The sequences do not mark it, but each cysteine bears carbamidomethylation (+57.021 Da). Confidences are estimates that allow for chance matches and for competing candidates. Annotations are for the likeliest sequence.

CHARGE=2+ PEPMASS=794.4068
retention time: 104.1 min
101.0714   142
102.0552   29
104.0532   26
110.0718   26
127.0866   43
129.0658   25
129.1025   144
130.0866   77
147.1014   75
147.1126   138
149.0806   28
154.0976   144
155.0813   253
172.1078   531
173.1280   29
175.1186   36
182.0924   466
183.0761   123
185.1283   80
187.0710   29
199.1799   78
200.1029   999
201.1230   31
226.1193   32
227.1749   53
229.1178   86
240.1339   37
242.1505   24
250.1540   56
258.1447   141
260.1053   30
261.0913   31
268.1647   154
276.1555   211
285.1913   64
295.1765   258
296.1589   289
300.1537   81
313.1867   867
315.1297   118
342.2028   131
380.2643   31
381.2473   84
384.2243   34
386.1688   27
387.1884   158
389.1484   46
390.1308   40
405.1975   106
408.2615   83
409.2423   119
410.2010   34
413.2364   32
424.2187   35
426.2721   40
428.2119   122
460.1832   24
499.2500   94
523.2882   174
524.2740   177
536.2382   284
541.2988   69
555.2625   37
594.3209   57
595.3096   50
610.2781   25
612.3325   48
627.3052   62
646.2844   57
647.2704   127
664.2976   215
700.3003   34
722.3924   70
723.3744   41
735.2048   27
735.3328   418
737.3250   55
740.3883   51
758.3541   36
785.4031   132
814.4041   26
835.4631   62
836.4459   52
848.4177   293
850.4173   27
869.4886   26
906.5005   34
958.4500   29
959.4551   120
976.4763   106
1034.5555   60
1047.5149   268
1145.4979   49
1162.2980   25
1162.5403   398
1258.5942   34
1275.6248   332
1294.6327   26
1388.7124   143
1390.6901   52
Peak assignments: y1 = 147.1126 | y2 = 276.1555 | y3 = 405.1975 | y4 = 536.2382 | y5 = 664.2976 | y6 = 735.3328 | y7 = 848.4177 | y8 = 976.4763 | y9 = 1047.5149 | y10 = 1162.5403 | y11 = 1275.6248 | y12 = 1388.7124 | b2 = 200.1029 | b3 = 313.1867 | b4 = 426.2721 | b5 = 541.2988 | b6 = 612.3325 | b7 = 740.3883 | y1-H2O = 129.1025 | y1-NH3 = 130.0866 | y2-H2O = 258.1447 | y3-H2O = 387.1884 | y5-H2O = 646.2844 | y5-NH3 = 647.2704 | y8-NH3 = 959.4551 | y11-NH3 = 1258.5942 | b2-H2O = 182.0924 | b2-NH3 = 183.0761 | b3-H2O = 295.1765 | b3-NH3 = 296.1589 | b4-H2O = 408.2615 | b4-NH3 = 409.2423 | b5-H2O = 523.2882 | b5-NH3 = 524.2740 | b6-H2O = 594.3209 | b6-NH3 = 595.3096 | b8-H2O = 835.4631 | b8-NH3 = 836.4459 | b9-H2O = 906.5005 | b10-H2O = 1034.5555 | a1 = 101.0714 | a2 = 172.1078 | a3 = 285.1913 | prec-H2O++ = 785.4031 | internal AI = 185.1283 | internal DA = 187.0710 | internal IL-CO = 199.1799 | internal LD-CO = 201.1230 | internal IL = 227.1749 | internal LD = 229.1178 | internal QL = 242.1505 | internal QM = 260.1053 | internal ME = 261.0913 | internal LDA = 300.1537 | internal DAQ = 315.1297 | internal ILD = 342.2028 | internal AQLA = 384.2243 | internal QME = 389.1484 | internal MEE = 390.1308 | internal AILD = 413.2364 | internal LDAQ = 428.2119 | internal AQME = 460.1832 | E immonium = 102.0552 | M immonium = 104.0532
Interpretation: QAILDAQLAQMEEK
P(correct): 0.99
Modifications: none
Share of listed intensity explained: 84%
Neutral mass: 1586.799 Da

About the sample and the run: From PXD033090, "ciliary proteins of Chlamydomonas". The origin of the sample is Chlamydomonas reinhardtii. The sample: strain: 21gr (CC-1690, mt+); genotype: wild type; material: cilia. Protease for the digest: trypsin. Fragment spectra were generated by HCD and measured on Q Exactive HF.